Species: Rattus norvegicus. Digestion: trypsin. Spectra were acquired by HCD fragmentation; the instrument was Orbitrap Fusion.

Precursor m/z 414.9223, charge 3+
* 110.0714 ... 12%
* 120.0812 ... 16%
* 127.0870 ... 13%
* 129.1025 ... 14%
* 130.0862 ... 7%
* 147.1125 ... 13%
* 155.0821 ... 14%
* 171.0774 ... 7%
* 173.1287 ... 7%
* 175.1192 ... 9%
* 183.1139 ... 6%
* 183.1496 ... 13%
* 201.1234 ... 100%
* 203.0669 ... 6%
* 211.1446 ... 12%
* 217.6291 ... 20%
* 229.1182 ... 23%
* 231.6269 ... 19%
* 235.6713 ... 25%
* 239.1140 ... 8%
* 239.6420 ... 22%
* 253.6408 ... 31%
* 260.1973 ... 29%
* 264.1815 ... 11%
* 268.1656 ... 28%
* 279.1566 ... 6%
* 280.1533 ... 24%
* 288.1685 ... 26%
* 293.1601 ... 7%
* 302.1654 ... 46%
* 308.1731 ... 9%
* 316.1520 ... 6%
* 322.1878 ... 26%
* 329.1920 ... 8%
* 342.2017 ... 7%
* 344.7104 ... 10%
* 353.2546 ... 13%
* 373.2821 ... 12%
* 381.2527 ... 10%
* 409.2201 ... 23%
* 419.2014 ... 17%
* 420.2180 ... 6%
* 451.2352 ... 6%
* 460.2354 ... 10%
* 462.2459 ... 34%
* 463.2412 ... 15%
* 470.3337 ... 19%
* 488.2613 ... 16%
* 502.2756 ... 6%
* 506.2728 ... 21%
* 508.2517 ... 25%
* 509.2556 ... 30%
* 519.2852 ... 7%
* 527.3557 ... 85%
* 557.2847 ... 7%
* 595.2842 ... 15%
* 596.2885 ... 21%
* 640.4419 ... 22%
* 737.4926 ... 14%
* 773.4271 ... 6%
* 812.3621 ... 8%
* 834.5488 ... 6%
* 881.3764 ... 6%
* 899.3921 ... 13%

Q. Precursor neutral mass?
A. With 1.00728 as the proton mass, (m/z − 1.00728) × 3 = 1241.745 Da.

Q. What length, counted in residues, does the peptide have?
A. 12 amino acid residues.

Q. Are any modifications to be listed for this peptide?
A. Nope.

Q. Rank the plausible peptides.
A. AVHTPPLGPILK
Conf.: confident

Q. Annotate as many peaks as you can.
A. 147.11 y1, 260.20 y2, 373.28 y3, 470.33 y4, 235.67 y4++, 527.36 y5, 264.18 y5++, 640.44 y6, 737.49 y7, 834.55 y8, 308.17 b3, 409.22 b4, 506.27 b5, 253.64 b5++, 302.17 b6++, 773.43 b8, 129.10 y1-H2O, 130.09 y1-NH3, 488.26 b5-H2O, 293.16 b6-H2O++, 268.17 internal PLG, 381.25 internal LGPI, 110.07 H immonium

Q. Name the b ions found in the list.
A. b3, b4, b5, b6 and b8.

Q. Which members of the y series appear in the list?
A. y1, y2, y3, y4, y5, y6, y7 and y8.

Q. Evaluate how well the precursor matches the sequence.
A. Expected m/z 414.9238; deviation -3.6 ppm.

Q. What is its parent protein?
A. Equilibrative nucleoside transporter 3 (Slc29a3, Q80WK7), residues 292 to 303.